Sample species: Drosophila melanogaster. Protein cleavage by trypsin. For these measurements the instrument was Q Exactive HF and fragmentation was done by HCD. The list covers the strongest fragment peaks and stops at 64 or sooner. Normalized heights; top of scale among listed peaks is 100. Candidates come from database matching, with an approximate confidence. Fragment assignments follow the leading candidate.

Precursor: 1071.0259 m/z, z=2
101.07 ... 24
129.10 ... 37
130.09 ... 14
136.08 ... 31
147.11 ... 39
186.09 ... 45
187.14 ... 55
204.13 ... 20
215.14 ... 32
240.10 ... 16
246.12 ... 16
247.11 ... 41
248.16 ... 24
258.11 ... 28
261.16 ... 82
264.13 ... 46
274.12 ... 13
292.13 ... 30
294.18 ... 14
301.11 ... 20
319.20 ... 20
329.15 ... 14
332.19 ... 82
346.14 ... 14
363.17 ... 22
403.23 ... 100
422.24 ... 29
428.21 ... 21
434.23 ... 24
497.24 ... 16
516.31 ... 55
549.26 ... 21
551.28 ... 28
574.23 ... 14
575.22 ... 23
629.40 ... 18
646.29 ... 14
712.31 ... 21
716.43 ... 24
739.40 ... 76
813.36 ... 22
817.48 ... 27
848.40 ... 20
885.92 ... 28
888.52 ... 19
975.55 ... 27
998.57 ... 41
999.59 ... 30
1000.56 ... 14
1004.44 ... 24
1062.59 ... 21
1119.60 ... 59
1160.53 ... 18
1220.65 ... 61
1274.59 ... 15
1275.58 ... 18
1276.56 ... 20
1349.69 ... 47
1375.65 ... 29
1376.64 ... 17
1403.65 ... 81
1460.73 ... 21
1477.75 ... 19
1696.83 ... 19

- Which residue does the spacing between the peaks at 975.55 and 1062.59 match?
  Between the peaks lies a gap of 87.04, matching serine (S), for which the residue mass is 87.03.

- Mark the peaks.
  147.11,y1
204.13,y2
261.16,y3
332.19,y4
403.23,y5
516.31,y6
629.40,y7
716.43,y8
817.48,y9
888.52,y10
975.55,y11
1062.59,y12
1119.60,y13
1220.65,y14
1349.69,y15
1477.75,y16
215.14,b2
129.10,y1-H2O
130.09,y1-NH3
1460.73,y16-NH3
428.21,b5-H2O
646.29,b7-H2O
1004.44,b10-H2O
187.14,a2
186.09,int AGG
240.10,int QE-H2O
258.11,int QE
101.07,immonium Q

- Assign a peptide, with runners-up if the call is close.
  TLSGSSMQETGSSATSLLAAGGK
Confidence: 99%

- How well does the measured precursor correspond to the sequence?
  Error +2.6 ppm vs. calculated m/z 1071.0232.

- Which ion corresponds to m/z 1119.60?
  The peak at m/z 1119.60 belongs to y13, i.e. the last 13 residues (GSSATSLLAAGGK), charge 1+.